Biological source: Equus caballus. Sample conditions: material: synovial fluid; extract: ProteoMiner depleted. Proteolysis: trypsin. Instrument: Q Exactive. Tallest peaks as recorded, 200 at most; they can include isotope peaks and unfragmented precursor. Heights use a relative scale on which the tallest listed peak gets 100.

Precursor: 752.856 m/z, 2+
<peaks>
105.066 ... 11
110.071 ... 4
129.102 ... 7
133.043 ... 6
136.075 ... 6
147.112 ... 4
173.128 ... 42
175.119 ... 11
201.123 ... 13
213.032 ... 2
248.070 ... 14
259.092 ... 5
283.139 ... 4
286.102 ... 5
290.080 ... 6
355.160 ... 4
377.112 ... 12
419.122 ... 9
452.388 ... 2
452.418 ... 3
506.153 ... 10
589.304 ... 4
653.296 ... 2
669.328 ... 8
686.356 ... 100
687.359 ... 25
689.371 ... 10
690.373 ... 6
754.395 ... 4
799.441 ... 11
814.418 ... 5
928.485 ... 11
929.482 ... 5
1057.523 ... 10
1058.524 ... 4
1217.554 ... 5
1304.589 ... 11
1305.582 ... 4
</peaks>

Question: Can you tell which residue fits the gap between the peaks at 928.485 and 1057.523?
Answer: Observed difference: 129.038. Matching residue: glutamate (E). Residue mass: 129.043.

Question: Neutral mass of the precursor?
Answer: Evaluating 2 × (m/z − 1.00728) gives 1503.697 Da.

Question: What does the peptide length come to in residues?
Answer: Residue count: 13.

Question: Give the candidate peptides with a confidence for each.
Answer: SISC[+57.0215]EEIPGQQTR [very strong]

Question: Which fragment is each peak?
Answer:
C(cam) immonium 133.043
a2 173.128
y1 175.119
b2 201.123
internal-SC[+57.0215] 248.070
internal-EE 259.092
internal-PGQ 283.139
internal-C[+57.0215]E 290.080
internal-SC[+57.0215]E 377.112
internal-C[+57.0215]EE 419.122
internal-SC[+57.0215]EE 506.153
y5 589.304
y6-NH3 669.328
y6 686.356
y6 iso1 687.359
y7 799.441
y8 928.485
y8 iso1 929.482
y9 1057.523
y9 iso1 1058.524
y10 1217.554
y11 1304.589
y11 iso1 1305.582